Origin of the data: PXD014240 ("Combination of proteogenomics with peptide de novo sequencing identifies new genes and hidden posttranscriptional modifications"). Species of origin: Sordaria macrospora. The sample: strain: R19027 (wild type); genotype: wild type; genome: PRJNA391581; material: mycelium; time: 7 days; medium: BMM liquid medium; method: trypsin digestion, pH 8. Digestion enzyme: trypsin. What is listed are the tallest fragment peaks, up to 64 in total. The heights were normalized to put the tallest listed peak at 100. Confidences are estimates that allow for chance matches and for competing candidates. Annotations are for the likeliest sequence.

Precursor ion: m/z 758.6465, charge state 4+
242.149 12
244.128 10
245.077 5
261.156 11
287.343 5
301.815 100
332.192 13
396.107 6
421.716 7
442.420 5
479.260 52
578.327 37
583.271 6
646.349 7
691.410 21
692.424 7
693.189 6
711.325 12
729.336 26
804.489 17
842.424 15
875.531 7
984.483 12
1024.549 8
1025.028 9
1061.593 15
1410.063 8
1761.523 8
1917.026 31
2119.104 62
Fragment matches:
  261.156 y2+
  332.192 y3+
  479.260 y4+
  578.327 y5+
  691.410 y6+
  804.489 y7+
  875.531 y8+
  1061.593 y10+
  1917.026 y17+
  1024.549 y18++
  2119.104 y19+
  242.149 b2+
  729.336 b7+
  842.424 b8+
  244.128 y2-NH3+
  583.271 b6-NH3+
  711.325 b7-H2O+
  245.077 internal-DE
Putative peptide: LQTAADELAAMLNEEELKDAALLVFANK, 99%
Modified residues: none; Molecular formula: C133H219N33O45S; Precursor error: -0.5 ppm; Intensity explained: 67%; Cleavages seen: 14 of 27; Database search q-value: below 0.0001; Protein match: ARL1 protein (SMACR_01943, A0A8S8ZLM4); Location: 103-130; Measured neutral mass: 3030.557 Da; Order not fixed by the main ion series: L1-Q2, T3-E7, L12-K18, D19-A20, N27-K28